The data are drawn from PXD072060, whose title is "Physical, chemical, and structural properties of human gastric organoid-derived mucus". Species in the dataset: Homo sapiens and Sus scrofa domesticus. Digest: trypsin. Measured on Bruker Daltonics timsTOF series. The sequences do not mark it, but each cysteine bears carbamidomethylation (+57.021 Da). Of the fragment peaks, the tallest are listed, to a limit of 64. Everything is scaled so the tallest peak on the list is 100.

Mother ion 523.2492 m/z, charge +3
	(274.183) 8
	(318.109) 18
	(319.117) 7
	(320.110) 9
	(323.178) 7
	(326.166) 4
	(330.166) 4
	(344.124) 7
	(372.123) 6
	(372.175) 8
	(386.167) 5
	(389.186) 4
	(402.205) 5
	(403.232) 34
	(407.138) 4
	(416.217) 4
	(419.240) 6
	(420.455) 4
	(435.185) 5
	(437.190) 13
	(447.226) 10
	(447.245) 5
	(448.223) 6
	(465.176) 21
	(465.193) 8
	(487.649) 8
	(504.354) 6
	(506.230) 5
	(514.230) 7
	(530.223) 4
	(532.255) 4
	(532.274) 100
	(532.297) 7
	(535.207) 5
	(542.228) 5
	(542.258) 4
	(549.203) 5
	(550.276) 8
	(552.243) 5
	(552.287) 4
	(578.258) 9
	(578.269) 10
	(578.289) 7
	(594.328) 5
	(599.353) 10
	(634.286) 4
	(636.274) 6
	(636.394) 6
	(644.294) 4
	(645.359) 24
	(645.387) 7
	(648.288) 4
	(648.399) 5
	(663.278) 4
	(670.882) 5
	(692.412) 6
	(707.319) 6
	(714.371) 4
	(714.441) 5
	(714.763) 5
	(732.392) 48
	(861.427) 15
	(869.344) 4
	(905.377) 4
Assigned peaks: 532.274: y4 | 732.392: y6 | 403.232: y3 | 645.359: y5 | 465.176: b4 | 318.109: b3 | 861.427: y7 | 437.190: a4 | 447.226: internal ADFL | 578.269: b5 | 274.183: y2 | 372.175: internal LEE | 323.178: y5++ | 707.319: b6 | 552.287: y9++ | 714.371: y6-H2O | 905.377: b8-H2O | 330.166: internal ESI
Match: MADFLEESIEEVR (confidence 0.99)
Mods: none
Monoisotopic mass: 1566.7236 Da
Matched intensity: 57%
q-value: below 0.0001
From protein: Fer-1-like protein 6 (FER1L6, Q2WGJ9)
Position in protein: 603-615
Residues the ladder does not order: M1-D3, V12-R13